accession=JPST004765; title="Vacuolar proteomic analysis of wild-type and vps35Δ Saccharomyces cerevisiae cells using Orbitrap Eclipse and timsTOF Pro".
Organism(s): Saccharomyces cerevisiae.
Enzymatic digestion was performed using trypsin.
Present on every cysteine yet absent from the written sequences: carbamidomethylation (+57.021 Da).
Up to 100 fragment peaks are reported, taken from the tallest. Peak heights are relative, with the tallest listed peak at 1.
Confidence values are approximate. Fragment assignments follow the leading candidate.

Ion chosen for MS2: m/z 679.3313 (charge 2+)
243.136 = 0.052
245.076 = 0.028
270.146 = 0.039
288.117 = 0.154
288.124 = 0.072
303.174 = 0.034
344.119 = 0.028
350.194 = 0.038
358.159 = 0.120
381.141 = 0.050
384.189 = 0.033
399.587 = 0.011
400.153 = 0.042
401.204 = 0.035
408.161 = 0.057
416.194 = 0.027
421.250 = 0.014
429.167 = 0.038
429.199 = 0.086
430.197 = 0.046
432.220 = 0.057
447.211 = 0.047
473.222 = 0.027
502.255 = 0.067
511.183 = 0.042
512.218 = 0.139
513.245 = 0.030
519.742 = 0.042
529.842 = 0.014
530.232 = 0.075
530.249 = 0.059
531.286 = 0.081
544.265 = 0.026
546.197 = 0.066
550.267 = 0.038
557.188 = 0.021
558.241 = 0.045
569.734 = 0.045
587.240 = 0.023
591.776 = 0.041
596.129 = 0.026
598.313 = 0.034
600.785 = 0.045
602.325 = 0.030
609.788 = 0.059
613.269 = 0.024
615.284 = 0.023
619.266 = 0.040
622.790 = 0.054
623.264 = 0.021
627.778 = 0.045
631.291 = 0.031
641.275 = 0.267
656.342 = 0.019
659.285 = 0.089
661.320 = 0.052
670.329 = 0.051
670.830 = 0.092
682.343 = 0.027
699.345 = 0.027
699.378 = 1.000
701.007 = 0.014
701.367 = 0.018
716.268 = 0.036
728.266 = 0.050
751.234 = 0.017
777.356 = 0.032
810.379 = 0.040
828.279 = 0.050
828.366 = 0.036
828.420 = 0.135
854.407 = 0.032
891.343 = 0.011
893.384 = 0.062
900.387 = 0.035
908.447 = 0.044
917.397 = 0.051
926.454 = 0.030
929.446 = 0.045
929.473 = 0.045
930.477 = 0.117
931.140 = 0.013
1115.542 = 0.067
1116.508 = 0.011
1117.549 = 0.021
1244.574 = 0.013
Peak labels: 243.136 (b2), 245.076 (int. ED), 288.117 (int. DAT), 303.174 (y2), 350.194 (y6 2+), 358.159 (b3), 401.204 (a4), 429.199 (b4), 432.220 (y3), 530.249 (b5), 531.286 (y4), 602.325 (y5), 622.790 (y11 2+), 631.291 (a6), 641.275 (b6-H2O), 659.285 (b6), 670.329 (parent-H2O 2+), 670.830 (parent-NH3 2+), 682.343 (y6-NH3), 699.378 (y6), 828.420 (y7), 908.447 (b9-H2O), 926.454 (b9), 929.473 (y8), 1115.542 (y10), 1244.574 (y11)
Leading candidate: LEDATEPAVEQR - 0.99
Formula: C56H92N16O23; Precursor mass error: -3.0 ppm; Intensity explained: 54%; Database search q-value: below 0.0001; From protein: Vacuole transporter chaperone complex subunit 5 (VTC5, P38966); Species: Saccharomyces cerevisiae; Neutral mass: 1356.648 Da; Stretches of unproven order: Q11-R12